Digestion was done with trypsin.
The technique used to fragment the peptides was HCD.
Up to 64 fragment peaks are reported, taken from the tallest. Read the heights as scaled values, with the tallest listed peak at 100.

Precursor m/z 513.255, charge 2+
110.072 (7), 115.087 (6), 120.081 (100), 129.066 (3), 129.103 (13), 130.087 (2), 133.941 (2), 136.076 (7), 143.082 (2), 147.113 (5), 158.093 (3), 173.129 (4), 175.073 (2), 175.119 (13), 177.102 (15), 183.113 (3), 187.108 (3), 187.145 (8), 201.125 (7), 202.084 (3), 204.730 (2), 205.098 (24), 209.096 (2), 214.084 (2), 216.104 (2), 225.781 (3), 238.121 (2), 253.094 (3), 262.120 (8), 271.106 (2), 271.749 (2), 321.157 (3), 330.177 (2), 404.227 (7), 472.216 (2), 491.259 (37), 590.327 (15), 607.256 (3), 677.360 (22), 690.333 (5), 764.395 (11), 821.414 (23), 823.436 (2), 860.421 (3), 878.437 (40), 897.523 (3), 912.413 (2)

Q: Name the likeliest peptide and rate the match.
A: FGGSSVSSAAR
Est. probability: 0.99

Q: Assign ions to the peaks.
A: 115.087 = internal AA-28, 120.081 = F immonium, 143.082 = internal AA, 158.093 = y1-17, 175.073 = internal SS, 175.119 = y1, 177.102 = a2, 187.108 = internal SV, 202.084 = internal GGS, 205.098 = b2, 262.120 = b3, 330.177 = y7-18(2+), 404.227 = y4, 491.259 = y5, 590.327 = y6, 677.360 = y7, 764.395 = y8, 821.414 = y9, 860.421 = y10-18, 878.437 = y10

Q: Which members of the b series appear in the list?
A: b2 and b3.

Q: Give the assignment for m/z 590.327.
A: The ion at m/z 590.327 is y6, corresponding to the last 6 residues (VSSAAR), charge 1+.

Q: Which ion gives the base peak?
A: The peak at m/z 120.081 comes from F immonium, that is, the immonium ion of phenylalanine.

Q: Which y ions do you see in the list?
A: y1, y4, y5, y6, y7, y8, y9 and y10.